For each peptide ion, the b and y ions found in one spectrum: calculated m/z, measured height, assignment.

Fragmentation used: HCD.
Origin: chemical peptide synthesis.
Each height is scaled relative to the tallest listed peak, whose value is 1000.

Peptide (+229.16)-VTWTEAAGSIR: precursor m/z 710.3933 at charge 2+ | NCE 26
    [175.1190,500] <y1>
    [329.2386,1000] <b1>
    [430.2863,375] <b2>
    [574.3307,375] <y6>
    [616.3656,125] <b3>
    [703.3734,125] <y7>
    [717.4133,125] <b4>
    [804.4210,250] <y8>
    [846.4559,375] <b5>
    [917.4930,250] <b6>
    [988.5301,250] <b7>
    [990.5003,250] <y9>
    [1045.5516,125] <b8>
    [1091.5480,875] <y10>
    [1132.5836,250] <b9>

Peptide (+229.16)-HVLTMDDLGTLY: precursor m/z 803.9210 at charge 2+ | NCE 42
    [182.0812,80] <y1>
    [295.1652,70] <y2>
    [367.2291,820] <b1>
    [463.7520,180] <b6²⁺>
    [466.2975,1000] <b2>
    [521.2654,400] <b7²⁺>
    [579.3816,770] <b3>
    [606.3182,10] <b9²⁺>
    [680.4293,410] <b4>
    [811.4698,70] <b5>
    [926.4967,160] <b6>
    [1041.5237,600] <b7>
    [1154.6077,30] <b8>
    [1211.6292,40] <b9>

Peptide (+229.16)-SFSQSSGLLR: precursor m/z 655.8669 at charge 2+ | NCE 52
    [175.1190,1000] <y1>
    [288.2030,80] <y2>
    [317.2022,450] <b1>
    [458.3085,60] <y4>
    [464.2707,390] <b2>
    [545.3406,40] <y5>
    [551.3027,320] <b3>
    [679.3613,190] <b4>
    [766.3933,120] <b5>
    [847.4632,30] <y8>
    [853.4253,90] <b6>
    [910.4468,70] <b7>

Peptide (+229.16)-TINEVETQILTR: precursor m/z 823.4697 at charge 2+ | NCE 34
    [175.1190,711] <y1>
    [276.1666,134] <y2>
    [331.2179,1000] <b1>
    [389.2507,186] <y3>
    [444.3019,505] <b2>
    [558.3448,278] <b3>
    [687.3875,825] <b4>
    [731.4410,587] <y6>
    [786.4559,526] <b5>
    [860.4836,351] <y7>
    [915.4985,722] <b6>
    [959.5520,505] <y8>
    [1016.5461,206] <b7>
    [1088.5946,309] <y9>
    [1144.6047,454] <b8>
    [1202.6376,670] <y10>
    [1257.6888,320] <b9>
    [1315.7216,660] <y11>
    [1370.7728,196] <b10>
    [1471.8206,134] <b11>

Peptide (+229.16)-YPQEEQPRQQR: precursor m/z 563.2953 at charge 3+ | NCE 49
    [175.1190,420] <y1>
    [303.1775,70] <y2>
    [342.6986,90] <y5²⁺>
    [393.2336,1000] <b1>
    [406.7279,70] <y6²⁺>
    [431.2361,140] <y3>
    [471.2492,80] <y7²⁺>
    [490.2863,60] <b2>
    [599.7998,20] <y9²⁺>
    [618.3448,230] <b3>
    [648.3262,230] <y10²⁺>
    [684.3900,20] <y5>
    [747.3875,150] <b4>
    [876.4301,40] <b5>
    [1004.4886,20] <b6>